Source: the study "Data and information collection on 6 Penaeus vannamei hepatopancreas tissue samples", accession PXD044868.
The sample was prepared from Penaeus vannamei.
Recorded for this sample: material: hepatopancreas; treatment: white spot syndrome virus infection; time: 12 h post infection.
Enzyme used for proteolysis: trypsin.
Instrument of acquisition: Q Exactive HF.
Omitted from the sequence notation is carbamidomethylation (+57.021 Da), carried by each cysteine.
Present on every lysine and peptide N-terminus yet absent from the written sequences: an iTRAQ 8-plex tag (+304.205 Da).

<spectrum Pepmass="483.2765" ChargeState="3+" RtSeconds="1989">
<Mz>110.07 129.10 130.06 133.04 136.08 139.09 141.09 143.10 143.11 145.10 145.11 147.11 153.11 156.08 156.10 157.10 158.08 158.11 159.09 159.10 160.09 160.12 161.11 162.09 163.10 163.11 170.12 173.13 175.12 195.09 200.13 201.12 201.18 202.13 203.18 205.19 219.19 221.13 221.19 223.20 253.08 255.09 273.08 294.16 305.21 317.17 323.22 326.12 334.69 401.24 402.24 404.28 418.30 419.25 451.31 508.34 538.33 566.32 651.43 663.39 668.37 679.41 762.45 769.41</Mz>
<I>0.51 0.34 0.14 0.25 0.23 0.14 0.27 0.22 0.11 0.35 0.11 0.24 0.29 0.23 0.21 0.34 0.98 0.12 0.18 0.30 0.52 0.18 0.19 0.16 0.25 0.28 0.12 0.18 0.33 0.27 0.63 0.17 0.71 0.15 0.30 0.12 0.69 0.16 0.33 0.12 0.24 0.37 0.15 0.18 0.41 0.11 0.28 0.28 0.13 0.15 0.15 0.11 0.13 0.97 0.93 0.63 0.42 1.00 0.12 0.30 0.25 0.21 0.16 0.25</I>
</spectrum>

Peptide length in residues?
It has 7 residues.

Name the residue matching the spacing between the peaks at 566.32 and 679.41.
Delta = 113.09; match: leucine or isoleucine (L/I) (residue mass 113.08).

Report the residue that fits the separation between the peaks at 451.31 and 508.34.
A residue mass of 57.02, that of glycine (G), matches the observed gap of 57.03.

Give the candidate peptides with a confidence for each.
NFLTCGK - 0.99

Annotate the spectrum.
C(cam) immonium 133.04, intact tag 305.21, y3 2+ 334.69, b1 419.25, y1 451.31, y2 508.34, a2 538.33, b2 566.32, y3 668.37, b3 679.41, y4 769.41